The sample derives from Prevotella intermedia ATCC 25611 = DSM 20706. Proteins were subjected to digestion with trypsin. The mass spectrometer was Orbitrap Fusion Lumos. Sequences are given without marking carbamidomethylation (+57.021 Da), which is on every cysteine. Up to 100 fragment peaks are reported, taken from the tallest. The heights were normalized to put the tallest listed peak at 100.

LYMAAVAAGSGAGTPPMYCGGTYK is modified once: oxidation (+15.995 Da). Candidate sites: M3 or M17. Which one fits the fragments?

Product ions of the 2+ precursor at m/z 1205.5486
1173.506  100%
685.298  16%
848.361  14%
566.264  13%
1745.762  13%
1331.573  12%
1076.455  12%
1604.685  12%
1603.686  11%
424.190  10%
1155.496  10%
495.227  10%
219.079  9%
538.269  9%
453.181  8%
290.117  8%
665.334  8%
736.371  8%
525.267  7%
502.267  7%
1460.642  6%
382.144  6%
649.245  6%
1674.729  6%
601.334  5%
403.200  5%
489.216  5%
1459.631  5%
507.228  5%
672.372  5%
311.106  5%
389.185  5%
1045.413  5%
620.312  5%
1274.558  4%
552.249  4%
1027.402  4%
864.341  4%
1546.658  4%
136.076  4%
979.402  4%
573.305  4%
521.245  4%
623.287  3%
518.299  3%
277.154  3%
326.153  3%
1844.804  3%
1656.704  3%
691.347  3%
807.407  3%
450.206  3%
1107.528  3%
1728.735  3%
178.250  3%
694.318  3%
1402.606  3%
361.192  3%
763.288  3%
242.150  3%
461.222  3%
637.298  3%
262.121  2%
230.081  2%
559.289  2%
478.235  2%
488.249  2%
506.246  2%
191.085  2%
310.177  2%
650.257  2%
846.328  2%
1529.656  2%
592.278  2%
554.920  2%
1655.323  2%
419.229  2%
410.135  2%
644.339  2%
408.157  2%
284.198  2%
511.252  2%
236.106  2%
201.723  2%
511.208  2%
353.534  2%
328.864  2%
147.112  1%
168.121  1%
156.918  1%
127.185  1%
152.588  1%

The modified residue is M3: LYM[Oxidation]AAVAAGSGAGTPPMYCGGTYK. Supporting ion data: b5 at 566.264, y10 at 1173.506 and y18 at 1745.762. Fit: M3, not M17.

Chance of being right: 0.99
Matched peaks:
y1 147.112
y2 310.177
y5 525.267
y6 685.298
y7 848.361
y8 979.402
y9 1076.455
y10 1173.506
y11 1274.558
y12 1331.573
y13 1402.606
y14 1459.631
y15 1546.658
y16 1603.686
y17 1674.729
y18 1745.762
b2 277.154
b3 424.190
b4 495.227
b5 566.264
b6 665.334
b7 736.371
b8 807.407
y10-H2O 1155.496
y17-H2O 1656.704
y18-NH3 1728.735
b5-CH4SO 502.267
b6-CH4SO 601.334
b7-CH4SO 672.372
a5 538.269
internal-M[Oxidation]A-CO 191.085
internal-M[Oxidation]A 219.079
internal-AAV 242.150
internal-M[Oxidation]AA 290.117
internal-YM[Oxidation] 311.106
internal-PPM 326.153
internal-YM[Oxidation]A 382.144
internal-M[Oxidation]AAV 389.185
internal-YM[Oxidation]AA 453.181
internal-PPMY 489.216
internal-PPMYC 649.245
imm Y 136.076
y14 iso1 1460.642
y16 iso1 1604.685